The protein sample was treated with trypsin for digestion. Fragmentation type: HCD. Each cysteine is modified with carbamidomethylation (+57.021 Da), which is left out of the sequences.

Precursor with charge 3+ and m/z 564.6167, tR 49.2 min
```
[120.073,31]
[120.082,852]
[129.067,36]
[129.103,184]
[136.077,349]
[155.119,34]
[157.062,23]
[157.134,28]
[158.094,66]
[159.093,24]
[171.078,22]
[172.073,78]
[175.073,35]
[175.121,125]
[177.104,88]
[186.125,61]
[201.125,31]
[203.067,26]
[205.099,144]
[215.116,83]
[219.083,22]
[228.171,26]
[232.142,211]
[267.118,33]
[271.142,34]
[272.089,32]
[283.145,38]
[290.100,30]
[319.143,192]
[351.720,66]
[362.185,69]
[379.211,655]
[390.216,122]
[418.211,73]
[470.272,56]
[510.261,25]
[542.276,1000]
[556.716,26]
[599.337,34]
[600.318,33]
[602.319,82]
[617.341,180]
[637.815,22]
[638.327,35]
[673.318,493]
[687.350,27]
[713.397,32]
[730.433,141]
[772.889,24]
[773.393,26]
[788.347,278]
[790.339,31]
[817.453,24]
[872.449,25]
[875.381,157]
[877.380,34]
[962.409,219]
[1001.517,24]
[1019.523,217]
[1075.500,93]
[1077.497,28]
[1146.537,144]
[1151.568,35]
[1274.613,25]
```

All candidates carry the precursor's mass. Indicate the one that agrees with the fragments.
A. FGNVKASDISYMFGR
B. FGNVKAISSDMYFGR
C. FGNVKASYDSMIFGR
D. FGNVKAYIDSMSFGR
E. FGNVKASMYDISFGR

B, which is FGNVKAISSDMYFGR. Matched b and y ions stand at 16 for A, 22 for B, 13 for C, 13 for D and 13 for E.

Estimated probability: 99%
Ion assignments:
120.082,imm F
136.077,imm Y
157.062,internal-SS-18
158.094,y(1)-17
172.073,internal-GN
175.073,internal-SS
175.121,y(1)
177.104,a(2)
201.125,internal-IS
203.067,internal-SD
205.099,b(2)
215.116,y(2)-17
228.171,internal-VK
232.142,y(2)
271.142,internal-GNV
272.089,internal-SSD-18
290.100,internal-SSD
319.143,b(3)
362.185,y(3)-17
379.211,y(3)
390.216,a(4)
418.211,b(4)
510.261,b(10)^2
542.276,y(4)
599.337,b(6)-18
600.318,b(6)-17
617.341,b(6)
637.815,y(11)^2
673.318,y(5)
687.350,y(12)^2
713.397,b(7)-17
730.433,b(7)
772.889,y(14)^2
773.393,y(14)^2 13C
788.347,y(6)
817.453,b(8)
875.381,y(7)
962.409,y(8)
1001.517,b(10)-18
1019.523,b(10)
1075.500,y(9)
1146.537,y(10)
1274.613,y(11)